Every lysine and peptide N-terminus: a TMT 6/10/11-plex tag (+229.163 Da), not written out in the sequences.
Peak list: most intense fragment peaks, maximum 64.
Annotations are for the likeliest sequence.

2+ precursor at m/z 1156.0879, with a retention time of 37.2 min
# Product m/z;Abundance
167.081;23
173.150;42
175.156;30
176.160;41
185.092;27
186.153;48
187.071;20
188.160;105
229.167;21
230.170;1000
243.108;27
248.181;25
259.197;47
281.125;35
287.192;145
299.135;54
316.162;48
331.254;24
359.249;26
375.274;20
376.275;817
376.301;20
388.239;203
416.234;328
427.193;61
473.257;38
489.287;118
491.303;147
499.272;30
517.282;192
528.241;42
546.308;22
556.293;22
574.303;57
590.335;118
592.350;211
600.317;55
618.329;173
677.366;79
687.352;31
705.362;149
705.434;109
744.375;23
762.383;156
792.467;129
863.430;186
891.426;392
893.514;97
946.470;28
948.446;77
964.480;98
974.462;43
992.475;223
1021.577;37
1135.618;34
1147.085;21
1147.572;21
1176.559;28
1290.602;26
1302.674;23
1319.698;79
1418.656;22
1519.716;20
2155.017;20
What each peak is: {"376.28": "y1", "491.30": "y2", "592.35": "y3", "705.43": "y4", "792.47": "y5", "893.51": "y6", "1021.58": "y7", "1135.62": "y8", "1319.70": "y10", "287.19": "b1", "416.23": "b2", "517.28": "b3", "618.33": "b4", "705.36": "b5", "762.38": "b6", "891.43": "b7", "992.48": "b8", "1176.56": "b10", "1290.60": "b11", "1418.66": "b12", "1519.72": "b13", "359.25": "y1-NH3", "1302.67": "y10-NH3", "499.27": "b3-H2O", "600.32": "b4-H2O", "687.35": "b5-H2O", "744.38": "b6-H2O", "974.46": "b8-H2O", "259.20": "a1", "388.24": "a2", "489.29": "a3", "590.34": "a4", "677.37": "a5", "863.43": "a7", "964.48": "a8", "1147.09": "precursor-H2O(2+)", "1147.57": "precursor-NH3(2+)", "167.08": "internal PS-H2O", "185.09": "internal PS", "187.07": "internal GE", "243.11": "internal NQ", "281.13": "internal PSN-H2O", "299.14": "internal PSN", "427.19": "internal PSNQ", "528.24": "internal PSNQT", "230.17": "tag ion"}
Top hit: GETTSGETPSNQTSLTDK (0.99)
Modified residues: only the fixed ones
Calculated mass: 2310.1593 Da
Explained intensity: 90%
Cleavages seen: 16 of 17
From protein: Low-temperature-induced 65 kDa protein (KIW84_012911, A0A9D5BIT4)
Residues: 670-687
Organism: Pisum sativum
Precursor neutral mass: 2310.161 Da
Order taken from the database: P9-S10

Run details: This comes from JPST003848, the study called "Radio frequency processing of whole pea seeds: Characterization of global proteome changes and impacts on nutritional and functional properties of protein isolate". The sample is from Lathyrus oleraceus subsp. oleraceus. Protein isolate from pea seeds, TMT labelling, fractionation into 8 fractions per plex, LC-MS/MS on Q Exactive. Sample conditions: material: seed protein isolate. Proteins were digested with trypsin. Acquired on Q Exactive with HCD.